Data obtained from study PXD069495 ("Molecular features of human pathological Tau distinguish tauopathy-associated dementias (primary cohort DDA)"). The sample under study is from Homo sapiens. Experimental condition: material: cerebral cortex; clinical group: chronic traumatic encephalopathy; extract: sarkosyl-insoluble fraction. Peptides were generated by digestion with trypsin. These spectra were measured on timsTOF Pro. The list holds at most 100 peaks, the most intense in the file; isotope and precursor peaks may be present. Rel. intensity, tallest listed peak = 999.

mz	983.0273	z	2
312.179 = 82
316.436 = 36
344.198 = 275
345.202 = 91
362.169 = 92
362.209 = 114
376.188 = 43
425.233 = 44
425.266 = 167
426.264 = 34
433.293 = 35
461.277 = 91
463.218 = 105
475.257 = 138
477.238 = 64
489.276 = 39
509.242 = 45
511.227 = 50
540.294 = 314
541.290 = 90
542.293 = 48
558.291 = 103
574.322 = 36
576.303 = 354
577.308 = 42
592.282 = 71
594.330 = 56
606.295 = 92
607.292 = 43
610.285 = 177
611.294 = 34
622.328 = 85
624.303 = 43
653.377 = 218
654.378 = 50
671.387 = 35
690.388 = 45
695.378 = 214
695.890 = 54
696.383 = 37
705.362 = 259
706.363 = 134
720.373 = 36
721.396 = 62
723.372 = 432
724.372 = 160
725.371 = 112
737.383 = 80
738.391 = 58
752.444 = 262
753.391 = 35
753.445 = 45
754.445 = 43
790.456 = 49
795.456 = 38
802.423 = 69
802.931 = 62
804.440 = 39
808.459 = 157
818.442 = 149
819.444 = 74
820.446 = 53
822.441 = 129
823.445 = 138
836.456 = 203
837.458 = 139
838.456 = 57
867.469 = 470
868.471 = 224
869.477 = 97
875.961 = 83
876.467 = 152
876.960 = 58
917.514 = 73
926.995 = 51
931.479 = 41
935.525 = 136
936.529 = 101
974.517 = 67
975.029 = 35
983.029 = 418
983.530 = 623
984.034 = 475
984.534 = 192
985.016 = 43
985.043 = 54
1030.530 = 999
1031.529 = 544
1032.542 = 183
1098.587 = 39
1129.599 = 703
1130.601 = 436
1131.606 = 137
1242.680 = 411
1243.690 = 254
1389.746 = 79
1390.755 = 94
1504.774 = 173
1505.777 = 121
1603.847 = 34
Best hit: ITFVDFLVYDVLDLHR
Certainty: firm, 99%
Modifications: none
Chemical formula: C94H141N21O25
Theoretical neutral mass: 1964.0407 Da
Bonds covered: 13 of 15
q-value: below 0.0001
Organism: Homo sapiens
Observed mass: 1964.040 Da
Residues whose order the peaks leave open: I1-T2, H15-R16
Assigned peaks:
mz,ion
312.18,y2
344.20,b3-H2O
345.20,b3-H2O isotope
362.17,int(FVD)
362.21,b3
376.19,int(DFL)
425.27,y3
461.28,b4
463.22,int(TFVD)
475.26,int(VDFL)
509.24,int(FVDF)
540.29,y4
558.29,b5-H2O
576.30,b5
577.31,b5 isotope
653.38,y5
654.38,y5 isotope
695.38,y11++
705.36,b6-H2O
706.36,b6-H2O isotope
723.37,b6
724.37,b6 isotope
725.37,b6 2nd isotope
752.44,y6
753.45,y6 isotope
754.45,y6 2nd isotope
802.42,y13++
802.93,y13++ isotope
808.46,a7
818.44,b7-H2O
819.44,b7-H2O isotope
820.45,b7-H2O 2nd isotope
836.46,b7
837.46,b7 isotope
838.46,b7 2nd isotope
867.47,y7
868.47,y7 isotope
869.48,y7 2nd isotope
875.96,y14++
876.47,y14++ isotope
917.51,b8-H2O
935.53,b8
936.53,b8 isotope
974.52,prec-NH3++
983.03,prec++
983.53,prec++ isotope
984.03,prec++ 2nd isotope
984.53,prec++ 3rd isotope
1030.53,y8
1031.53,y8 isotope
1098.59,b9
1129.60,y9
1130.60,y9 isotope
1131.61,y9 2nd isotope
1242.68,y10
1243.69,y10 isotope
1389.75,y11
1390.76,y11 isotope
1504.77,y12
1505.78,y12 isotope
1603.85,y13